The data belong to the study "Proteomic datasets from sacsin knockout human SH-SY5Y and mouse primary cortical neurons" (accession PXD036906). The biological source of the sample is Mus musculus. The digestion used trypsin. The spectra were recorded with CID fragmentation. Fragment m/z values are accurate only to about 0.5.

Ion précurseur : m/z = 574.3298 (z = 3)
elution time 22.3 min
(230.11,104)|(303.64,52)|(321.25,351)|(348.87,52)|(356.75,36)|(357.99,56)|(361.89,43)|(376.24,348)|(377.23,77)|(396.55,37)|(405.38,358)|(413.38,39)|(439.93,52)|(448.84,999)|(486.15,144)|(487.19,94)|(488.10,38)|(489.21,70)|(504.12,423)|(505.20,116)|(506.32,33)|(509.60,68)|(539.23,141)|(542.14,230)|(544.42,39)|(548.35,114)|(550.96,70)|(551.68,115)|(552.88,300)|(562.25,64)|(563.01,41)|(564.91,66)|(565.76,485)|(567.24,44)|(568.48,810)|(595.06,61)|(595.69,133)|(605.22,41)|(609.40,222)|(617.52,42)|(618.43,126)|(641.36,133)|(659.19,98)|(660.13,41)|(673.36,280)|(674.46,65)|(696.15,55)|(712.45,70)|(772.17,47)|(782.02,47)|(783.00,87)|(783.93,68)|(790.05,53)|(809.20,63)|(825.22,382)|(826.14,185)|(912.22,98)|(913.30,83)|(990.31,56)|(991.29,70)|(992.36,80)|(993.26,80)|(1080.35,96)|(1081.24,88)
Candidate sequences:
  [TMT6plex]-QQPLESPAHQK[TMT6plex] - 99%
Chemical formula: C70[13C]8H127N19[15N]2O22; Calculated monoisotopic mass: 1719.9674 Da; Precursor error: +0.1 ppm; Intensity explained: 58%; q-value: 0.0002; Protein: Calmodulin-regulated spectrin-associated protein 1 (Camsap1, A2AHC3); Organism: Mus musculus; Measured neutral mass: 1719.968 Da; Residues whose order the peaks leave open: P3-L4, P7-A8
What each peak is:
376.24: y1
504.12: y2
641.36: y3
321.25: y3^2+
809.20: y5
405.38: y5^2+
448.84: y6^2+
618.43: y9^2+
357.99: b1
696.15: b4
825.22: b5
912.22: b6
1080.35: b8
992.36: b7-NH3
486.15: b2 or y2-H2O
609.40: b9^2+ or y9-H2O^2+
673.36: b10^2+ or y10-H2O^2+
568.48: prec-H2O^3+
377.23: y1 isotope
826.14: b5 isotope